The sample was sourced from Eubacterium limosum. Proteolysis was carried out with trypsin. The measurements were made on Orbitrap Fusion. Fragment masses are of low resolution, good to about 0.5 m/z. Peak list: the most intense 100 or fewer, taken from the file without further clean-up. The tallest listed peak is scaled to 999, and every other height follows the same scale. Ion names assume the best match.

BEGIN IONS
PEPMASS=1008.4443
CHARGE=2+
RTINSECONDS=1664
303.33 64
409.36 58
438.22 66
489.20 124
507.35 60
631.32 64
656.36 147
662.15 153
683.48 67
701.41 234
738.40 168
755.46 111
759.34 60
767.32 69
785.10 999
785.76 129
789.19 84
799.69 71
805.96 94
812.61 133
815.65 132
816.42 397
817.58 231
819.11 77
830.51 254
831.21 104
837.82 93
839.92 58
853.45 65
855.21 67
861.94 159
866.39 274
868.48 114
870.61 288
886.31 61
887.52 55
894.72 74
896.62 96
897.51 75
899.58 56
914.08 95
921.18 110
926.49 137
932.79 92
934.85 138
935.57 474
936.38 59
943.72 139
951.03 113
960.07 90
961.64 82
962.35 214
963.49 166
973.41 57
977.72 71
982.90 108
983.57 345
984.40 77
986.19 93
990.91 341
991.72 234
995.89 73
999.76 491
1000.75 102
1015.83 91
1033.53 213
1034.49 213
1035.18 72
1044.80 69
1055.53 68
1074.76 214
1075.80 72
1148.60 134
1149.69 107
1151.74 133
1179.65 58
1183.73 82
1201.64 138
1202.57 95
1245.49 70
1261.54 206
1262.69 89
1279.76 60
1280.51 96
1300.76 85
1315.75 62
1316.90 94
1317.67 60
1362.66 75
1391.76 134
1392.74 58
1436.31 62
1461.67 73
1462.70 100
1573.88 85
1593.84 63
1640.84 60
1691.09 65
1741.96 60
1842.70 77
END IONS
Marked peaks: [(507.35, "y4"), (701.41, "y6 +GH"), (962.35, "y8 +FN"), (1033.53, "y9 +A"), (1148.60, "y10 +D"), (1261.54, "y11 +L"), (631.32, "y11^2"), (1461.67, "y13 +AE"), (755.46, "b7"), (868.48, "b8 +L"), (983.57, "b9 +D"), (1201.64, "b11 +AF"), (1315.75, "b12 +N"), (805.96, "b15^2 +GHT"), (870.61, "b16^2 +E"), (489.20, "y4-18"), (683.48, "y6-18"), (409.36, "b4-18"), (738.40, "b7-17"), (1183.73, "b11-18"), (1593.84, "b15-17"), (999.76, "parent-18^2"), (963.49, "y8 iso1"), (984.40, "b9 iso1"), (1149.69, "y10 iso1"), (1202.57, "b11 iso1"), (1262.69, "y11 iso1")]
Best hit: VPETQAELDAFNGHTEEE (secure, 99%)
Calculated mass: 2014.8756 Da
Precursor mass error: -0.8 ppm
Matched intensity: 30%
Backbone bonds with an ion: 10 of 17
Observed mass: 2014.874 Da
Stretches of unproven order: V1-Q5, A6-E7, G13-H14